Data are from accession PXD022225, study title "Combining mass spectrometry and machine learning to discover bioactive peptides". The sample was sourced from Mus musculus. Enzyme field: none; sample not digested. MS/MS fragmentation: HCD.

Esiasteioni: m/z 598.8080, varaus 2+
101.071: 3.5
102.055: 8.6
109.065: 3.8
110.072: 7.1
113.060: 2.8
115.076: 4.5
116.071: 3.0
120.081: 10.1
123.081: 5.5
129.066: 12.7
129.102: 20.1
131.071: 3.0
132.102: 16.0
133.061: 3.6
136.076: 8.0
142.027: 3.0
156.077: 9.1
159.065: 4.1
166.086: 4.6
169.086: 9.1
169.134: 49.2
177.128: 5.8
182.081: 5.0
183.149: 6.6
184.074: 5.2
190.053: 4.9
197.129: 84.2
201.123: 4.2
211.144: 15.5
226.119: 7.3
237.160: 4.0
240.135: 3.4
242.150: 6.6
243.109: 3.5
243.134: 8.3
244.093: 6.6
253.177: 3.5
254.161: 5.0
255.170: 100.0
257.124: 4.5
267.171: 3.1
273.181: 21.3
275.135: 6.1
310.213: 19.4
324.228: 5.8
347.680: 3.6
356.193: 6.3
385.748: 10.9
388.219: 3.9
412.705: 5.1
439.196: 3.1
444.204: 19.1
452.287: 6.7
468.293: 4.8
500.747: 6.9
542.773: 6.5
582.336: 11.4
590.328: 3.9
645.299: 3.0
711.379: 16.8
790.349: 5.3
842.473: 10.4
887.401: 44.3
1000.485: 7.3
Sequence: PVLPGAYQQSH (confidence 0.99)
Modifications: none | Formula: C54H81N15O16 | Precursor mass error: +2.4 ppm | Protein match: LIM zinc-binding domain-containing Nebulette (Nebl, Q9DC07) | Organism: Mus musculus
Explained peaks:
101.07 immonium Q
110.07 immonium H
136.08 immonium Y
156.08 y1
169.13 a2
197.13 b2
226.12 internal PGA
243.11 y2
310.21 b3
444.20 y8²⁺
500.75 y9²⁺
645.30 internal PGAYQQ
790.35 y7
887.40 y8
1000.49 y9